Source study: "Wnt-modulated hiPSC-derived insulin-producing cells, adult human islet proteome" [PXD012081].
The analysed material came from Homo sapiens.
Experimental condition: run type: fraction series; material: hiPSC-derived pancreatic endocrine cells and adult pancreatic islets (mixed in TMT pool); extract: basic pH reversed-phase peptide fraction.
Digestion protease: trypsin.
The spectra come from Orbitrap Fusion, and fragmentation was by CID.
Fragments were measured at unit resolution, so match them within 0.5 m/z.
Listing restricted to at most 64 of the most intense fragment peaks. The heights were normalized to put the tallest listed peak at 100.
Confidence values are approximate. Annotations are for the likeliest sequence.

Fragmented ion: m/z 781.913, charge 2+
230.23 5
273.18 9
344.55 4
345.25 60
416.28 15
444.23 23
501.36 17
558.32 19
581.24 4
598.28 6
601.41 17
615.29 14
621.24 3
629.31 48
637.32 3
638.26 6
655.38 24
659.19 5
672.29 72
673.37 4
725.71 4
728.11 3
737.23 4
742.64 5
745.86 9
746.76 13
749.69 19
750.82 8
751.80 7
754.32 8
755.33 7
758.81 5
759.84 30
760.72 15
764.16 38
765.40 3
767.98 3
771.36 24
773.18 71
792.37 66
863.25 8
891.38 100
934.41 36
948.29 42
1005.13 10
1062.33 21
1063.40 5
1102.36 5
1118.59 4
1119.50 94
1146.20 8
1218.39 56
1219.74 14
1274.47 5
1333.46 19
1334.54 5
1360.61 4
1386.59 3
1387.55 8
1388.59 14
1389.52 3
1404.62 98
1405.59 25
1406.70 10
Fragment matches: 615.29 -> y(5); 672.29 -> y(6); 771.36 -> y(7); 934.41 -> y(8); 1119.50 -> y(11); 1218.39 -> y(12); 345.25 -> b(1); 444.23 -> b(2); 501.36 -> b(3); 558.32 -> b(4); 629.31 -> b(5); 792.37 -> b(6); 891.38 -> b(7); 1274.47 -> b(11); 1388.59 -> b(12); 598.28 -> y(5)-NH3; 754.32 -> y(7)-NH3; 416.28 -> a(2); 1118.59 -> a(10); 1360.61 -> a(12); 773.18 -> precursor-H2O^2+; 673.37 -> y(6) iso1; 1389.52 -> b(12) iso1
Proposed peptides: {"[TMT6plex]-DVGGAYVGPTQNR": "99%"}
Modified residues: a TMT 6/10/11-plex tag on the N-terminus
Chemical formula: C64[13C]4H108N19[15N]O22
Monoisotopic mass: 1561.8052 Da
Matched intensity: 59%
Bonds covered: 10 of 12
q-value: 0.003
Measured neutral mass: 1561.811 Da
Cleavage: one end was not made by the enzyme
Order not shown by the fragments: P9-Q11